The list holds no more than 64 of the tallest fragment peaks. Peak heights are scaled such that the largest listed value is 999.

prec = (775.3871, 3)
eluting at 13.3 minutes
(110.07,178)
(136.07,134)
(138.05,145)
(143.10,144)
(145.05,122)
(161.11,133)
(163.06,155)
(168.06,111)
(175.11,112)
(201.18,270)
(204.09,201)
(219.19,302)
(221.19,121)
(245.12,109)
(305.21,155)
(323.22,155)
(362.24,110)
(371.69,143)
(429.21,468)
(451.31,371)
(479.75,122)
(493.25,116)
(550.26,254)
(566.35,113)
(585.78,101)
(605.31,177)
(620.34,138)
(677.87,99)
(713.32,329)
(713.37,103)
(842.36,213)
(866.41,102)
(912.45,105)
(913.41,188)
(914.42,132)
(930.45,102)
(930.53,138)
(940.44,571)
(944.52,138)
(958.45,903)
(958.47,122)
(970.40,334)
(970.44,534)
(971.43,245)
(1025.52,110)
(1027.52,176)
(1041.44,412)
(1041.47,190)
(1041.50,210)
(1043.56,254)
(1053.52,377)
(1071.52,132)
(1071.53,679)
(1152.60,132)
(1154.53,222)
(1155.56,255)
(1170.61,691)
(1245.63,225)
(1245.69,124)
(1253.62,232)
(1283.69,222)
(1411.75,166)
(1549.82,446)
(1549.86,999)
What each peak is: y5+ (493.25); y6+ +G (550.26); y7+ +Y (713.32); y8+ +E (842.36); y9+ +A (913.41); y10+ +G (970.44); y11+ +A (1041.47); y12+ +L (1154.53); y13+ +V (1253.62); b3+ +(+304.21)-NEG (605.31); b4++ +H (371.69); b5++ +D (429.21); b6+ +T (958.45); b7+ +I (1071.53); b8+ +V (1170.61); b9+ +L (1283.69); b10++ +A (677.87); b11+ +G (1411.75); b6-H2O+ (940.44); b7-H2O+ (1053.52); b8-H2O+ (1152.60); Imm-H (110.07); Imm-Y (136.07)
Matches: {"(+304.21)-NEGHDTIVLAGAEYGSGSSR": "99%"}
Modifications: an iTRAQ 8-plex tag on the N-terminus | Theoretical neutral mass: 2323.1347 Da | Error: +2.0 ppm | Intensity explained: 47% | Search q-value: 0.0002 | Measured neutral mass: 2323.139 Da | Residues whose order the peaks leave open: N1-G3, S16-R20

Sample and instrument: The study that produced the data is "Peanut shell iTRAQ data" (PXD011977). Species of origin: Arachis hypogaea. Sample details: run type: fraction series; material: shell; extract: high-pH reversed-phase peptide fraction; itraq channels: mixed treatment conditions. Digestion was done with trypsin. Data were collected on TripleTOF 5600.